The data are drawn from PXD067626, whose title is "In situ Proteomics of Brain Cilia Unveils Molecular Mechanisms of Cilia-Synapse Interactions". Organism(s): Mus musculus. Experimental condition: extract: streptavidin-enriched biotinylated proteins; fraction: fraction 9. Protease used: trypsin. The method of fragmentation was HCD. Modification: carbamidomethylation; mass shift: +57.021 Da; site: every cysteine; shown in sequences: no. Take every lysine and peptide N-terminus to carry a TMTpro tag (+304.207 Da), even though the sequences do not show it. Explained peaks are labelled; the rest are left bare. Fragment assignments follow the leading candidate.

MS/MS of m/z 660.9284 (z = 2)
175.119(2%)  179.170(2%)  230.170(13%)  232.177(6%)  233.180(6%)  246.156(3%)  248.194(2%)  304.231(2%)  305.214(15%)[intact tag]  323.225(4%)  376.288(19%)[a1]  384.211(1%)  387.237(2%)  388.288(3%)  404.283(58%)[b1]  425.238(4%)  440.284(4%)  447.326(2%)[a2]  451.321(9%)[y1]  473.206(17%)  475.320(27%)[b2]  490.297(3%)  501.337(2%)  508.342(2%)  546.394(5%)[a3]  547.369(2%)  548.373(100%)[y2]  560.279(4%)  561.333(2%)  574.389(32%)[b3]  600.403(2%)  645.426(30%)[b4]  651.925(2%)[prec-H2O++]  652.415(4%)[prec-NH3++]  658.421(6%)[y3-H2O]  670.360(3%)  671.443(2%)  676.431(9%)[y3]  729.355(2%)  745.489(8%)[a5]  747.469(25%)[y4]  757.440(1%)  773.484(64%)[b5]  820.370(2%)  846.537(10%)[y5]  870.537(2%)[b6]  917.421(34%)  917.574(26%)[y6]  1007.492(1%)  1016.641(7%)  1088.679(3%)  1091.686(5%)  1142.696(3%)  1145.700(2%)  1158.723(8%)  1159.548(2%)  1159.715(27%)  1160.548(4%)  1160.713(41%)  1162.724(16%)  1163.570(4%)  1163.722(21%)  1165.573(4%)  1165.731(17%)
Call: VAVAQPK - 0.99
Modifications: only the fixed ones
Mass error: +0.0 ppm
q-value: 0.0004
Order not shown by the fragments: none